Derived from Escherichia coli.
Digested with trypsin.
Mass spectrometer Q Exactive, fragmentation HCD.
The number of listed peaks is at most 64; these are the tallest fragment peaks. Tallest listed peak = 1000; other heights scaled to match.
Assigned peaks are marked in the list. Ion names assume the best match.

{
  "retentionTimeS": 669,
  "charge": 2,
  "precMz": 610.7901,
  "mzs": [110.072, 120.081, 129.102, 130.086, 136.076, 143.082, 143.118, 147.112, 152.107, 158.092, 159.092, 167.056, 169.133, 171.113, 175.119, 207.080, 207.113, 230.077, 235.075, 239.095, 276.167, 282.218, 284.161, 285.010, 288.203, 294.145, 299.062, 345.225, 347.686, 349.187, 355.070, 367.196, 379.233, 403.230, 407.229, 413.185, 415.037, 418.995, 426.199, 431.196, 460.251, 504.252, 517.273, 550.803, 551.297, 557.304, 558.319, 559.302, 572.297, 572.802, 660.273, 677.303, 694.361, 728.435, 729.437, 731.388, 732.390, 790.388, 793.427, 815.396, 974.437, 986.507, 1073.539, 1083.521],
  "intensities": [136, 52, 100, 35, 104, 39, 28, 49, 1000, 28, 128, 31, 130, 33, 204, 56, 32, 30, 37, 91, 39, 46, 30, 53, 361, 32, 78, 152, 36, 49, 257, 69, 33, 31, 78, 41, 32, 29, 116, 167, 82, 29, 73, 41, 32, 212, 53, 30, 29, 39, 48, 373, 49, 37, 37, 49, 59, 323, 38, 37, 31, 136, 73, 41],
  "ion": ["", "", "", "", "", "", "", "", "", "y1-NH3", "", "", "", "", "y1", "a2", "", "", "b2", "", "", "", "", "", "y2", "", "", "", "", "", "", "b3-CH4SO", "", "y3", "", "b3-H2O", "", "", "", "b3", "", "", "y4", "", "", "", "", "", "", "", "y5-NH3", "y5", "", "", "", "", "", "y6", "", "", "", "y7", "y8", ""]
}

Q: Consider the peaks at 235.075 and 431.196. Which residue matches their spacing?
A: The gap comes to 196.121. The residue that fits is lysine (K) with crotonylation, residue mass 196.121.

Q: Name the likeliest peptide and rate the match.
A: M[+15.9949]SK[+68.0262]IC[+57.0215]NDLR (prob. 99%)

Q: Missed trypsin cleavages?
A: No missed sites.

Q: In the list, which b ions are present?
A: b2 and b3.

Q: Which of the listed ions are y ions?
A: y1, y2, y3, y4, y5, y6, y7 and y8.